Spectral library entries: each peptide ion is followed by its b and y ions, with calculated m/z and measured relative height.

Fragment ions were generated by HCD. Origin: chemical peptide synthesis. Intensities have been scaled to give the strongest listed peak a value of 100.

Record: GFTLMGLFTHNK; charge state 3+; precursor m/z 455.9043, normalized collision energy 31
(147.113) 9 <y1>
(199.611) 5 <y3^2>
(205.097) 60 <b2>
(250.135) 11 <y4^2>
(261.156) 65 <y2>
(306.145) 27 <b3>
(323.669) 26 <y5^2>
(380.211) 19 <y6^2>
(398.215) 76 <y3>
(408.722) 32 <y7^2>
(419.229) 4 <b4>
(474.242) 63 <y8^2>
(499.262) 88 <y4>
(530.784) 14 <y9^2>
(550.269) 2 <b5>
(581.308) 9 <y10^2>
(607.291) 1 <b6>
(610.300) 1 <b11^2>
(646.331) 80 <y5>
(759.415) 16 <y6>
(816.436) 100 <y7>
(947.477) 76 <y8>
(1060.561) 3 <y9>

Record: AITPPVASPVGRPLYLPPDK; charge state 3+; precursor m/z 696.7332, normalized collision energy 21
(147.113) 1 <y1>
(185.128) 38 <b2>
(286.176) 40 <b3>
(359.193) 1 <y3>
(383.229) 1 <b4>
(456.245) 4 <y4>
(471.768) 1 <y8^2>
(569.329) 16 <y5>
(579.350) 2 <b6>
(650.387) 1 <b7>
(676.390) 4 <y12^2>
(719.906) 5 <y13^2>
(755.425) 8 <y14^2>
(804.959) 3 <y15^2>
(853.485) 40 <y16^2>
(902.012) 100 <y17^2>
(942.529) 1 <y8>
(952.536) 45 <y18^2>

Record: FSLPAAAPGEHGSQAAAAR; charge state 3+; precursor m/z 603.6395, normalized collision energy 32
(175.119) 4 <y1>
(235.108) 16 <b2>
(246.156) 1 <y2>
(317.193) 2 <y3>
(348.192) 1 <b3>
(388.230) 3 <y4>
(434.723) 9 <y9^2>
(459.267) 4 <y5>
(499.244) 2 <y10^2>
(527.755) 5 <y11^2>
(568.280) 1 <b12^2>
(576.281) 100 <y12^2>
(587.319) 3 <b6>
(587.326) 3 <y6>
(611.796) 27 <b13^2>
(611.800) 27 <y13^2>
(647.318) 32 <y14^2>
(674.358) 6 <y7>
(682.837) 29 <y15^2>
(731.363) 79 <y16^2>
(731.379) 79 <y8>
(787.905) 2 <y17^2>
(831.421) 1 <y18^2>
(868.438) 9 <y9>
(997.481) 1 <y10>
(1054.502) 4 <y11>
(1151.555) 27 <y12>
(1222.585) 2 <b13>
(1222.592) 2 <y13>
(1293.629) 2 <y14>

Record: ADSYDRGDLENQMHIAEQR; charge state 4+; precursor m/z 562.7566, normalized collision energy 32
(175.119) 12 <y1>
(187.071) 45 <b2>
(274.103) 3 <b3>
(303.178) 41 <y2>
(377.204) 29 <y6^2>
(432.220) 6 <y3>
(442.724) 8 <y7^2>
(503.257) 61 <y4>
(506.753) 3 <y8^2>
(563.775) 18 <y9^2>
(566.278) 8 <y14^3>
(604.620) 22 <y15^3>
(616.341) 54 <y5>
(628.296) 10 <y10^2>
(658.974) 17 <y16^3>
(684.838) 12 <y11^2>
(687.985) 100 <y17^3>
(726.327) 52 <y18^3>
(742.352) 3 <y12^2>
(753.400) 58 <y6>
(884.441) 25 <y7>

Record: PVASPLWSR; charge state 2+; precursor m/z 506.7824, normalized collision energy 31
(175.119) 2 <y1>
(197.128) 29 <b2>
(262.151) 2 <y2>
(268.166) 12 <b3>
(329.687) 2 <y5^2>
(355.198) 6 <b4>
(373.203) 1 <y6^2>
(448.230) 2 <y3>
(452.250) 1 <b5>
(561.314) 2 <y4>
(565.334) 1 <b6>
(658.367) 32 <y5>
(745.399) 25 <y6>
(816.436) 100 <y7>
(915.505) 25 <y8>

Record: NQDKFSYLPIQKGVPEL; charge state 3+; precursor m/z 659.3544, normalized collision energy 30
(132.102) 40 <y1>
(243.109) 16 <b2>
(261.145) 3 <y2>
(358.136) 8 <b3>
(358.197) 100 <y3>
(442.201) 5 <b7^2>
(457.266) 2 <y4>
(486.231) 6 <b4>
(490.792) 55 <y9^2>
(498.743) 4 <b8^2>
(547.334) 3 <y10^2>
(633.299) 7 <b5>
(642.382) 12 <y6>
(720.331) 12 <b6>
(760.399) 12 <b13^2>
(770.441) 22 <y7>
(809.933) 16 <b14^2>
(858.459) 4 <b15^2>
(883.394) 52 <b7>
(922.981) 7 <b16^2>
(980.578) 61 <y9>
(996.479) 41 <b8>

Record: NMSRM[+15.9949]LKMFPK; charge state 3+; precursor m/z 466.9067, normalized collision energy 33
(147.113) 42 <y1>
(244.166) 100 <y2>
(246.091) 9 <b2>
(318.633) 3 <b5^2>
(391.234) 19 <y3>
(439.223) 7 <b7^2>
(455.748) 5 <y7^2>
(489.224) 3 <b4>
(504.743) 15 <b8^2>
(522.274) 27 <y4>
(533.799) 4 <y8^2>
(577.315) 68 <y9^2>
(578.277) 21 <b9^2>
(642.835) 29 <y10^2>
(650.369) 10 <y5>
(749.343) 11 <b6>
(877.438) 5 <b7>

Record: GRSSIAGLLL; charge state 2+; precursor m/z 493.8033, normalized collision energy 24
(132.102) 10 <y1>
(245.186) 27 <y2>
(315.172) 2 <b7^2>
(358.270) 1 <y3>
(371.714) 32 <b8^2>
(415.292) 1 <y4>
(428.256) 19 <b9^2>
(486.329) 1 <y5>
(501.278) 3 <b5>
(572.315) 4 <b6>
(629.337) 14 <b7>
(742.421) 100 <b8>
(855.505) 23 <b9>